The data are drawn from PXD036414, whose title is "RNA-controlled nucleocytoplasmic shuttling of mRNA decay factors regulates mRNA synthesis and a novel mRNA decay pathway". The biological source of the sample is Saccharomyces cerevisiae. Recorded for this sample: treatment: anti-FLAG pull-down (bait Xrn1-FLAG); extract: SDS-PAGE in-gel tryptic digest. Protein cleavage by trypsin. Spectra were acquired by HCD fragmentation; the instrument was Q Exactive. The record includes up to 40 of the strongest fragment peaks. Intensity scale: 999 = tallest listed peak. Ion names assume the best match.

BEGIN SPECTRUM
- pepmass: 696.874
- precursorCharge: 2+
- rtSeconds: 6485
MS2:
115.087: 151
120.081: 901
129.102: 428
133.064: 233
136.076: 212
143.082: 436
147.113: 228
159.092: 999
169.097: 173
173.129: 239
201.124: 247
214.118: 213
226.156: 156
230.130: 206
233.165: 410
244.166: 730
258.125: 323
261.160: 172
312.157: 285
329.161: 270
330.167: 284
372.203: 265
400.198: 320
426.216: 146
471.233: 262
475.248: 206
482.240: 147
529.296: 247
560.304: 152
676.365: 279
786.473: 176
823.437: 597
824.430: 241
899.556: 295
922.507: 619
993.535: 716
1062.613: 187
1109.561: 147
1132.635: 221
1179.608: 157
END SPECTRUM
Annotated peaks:
147.113,y(1)+
244.166,y(2)+
529.296,y(5)+
676.365,y(6)+
823.437,y(7)+
922.507,y(8)+
993.535,y(9)+
1179.608,y(10)+
143.082,b(2)+
214.118,b(3)+
400.198,b(4)+
471.233,b(5)+
129.102,y(1)-H2O+
226.156,y(2)-H2O+
115.087,a(2)+
372.203,a(4)+
230.130,int(AW-CO)
258.125,int(AW)
329.161,int(AAW)
120.081,imm. F
159.092,imm. W
Putative peptide: AAAWAVFFGDIPK
Conf.: 0.90
Not ruled out: n/a
Modified residues: none
Chemical formula: C69H97N15O16
Matched intensity: 67%
Cleavages seen: 9 of 12
Protein match: SEH-associated protein 4 (SEA4, P38164)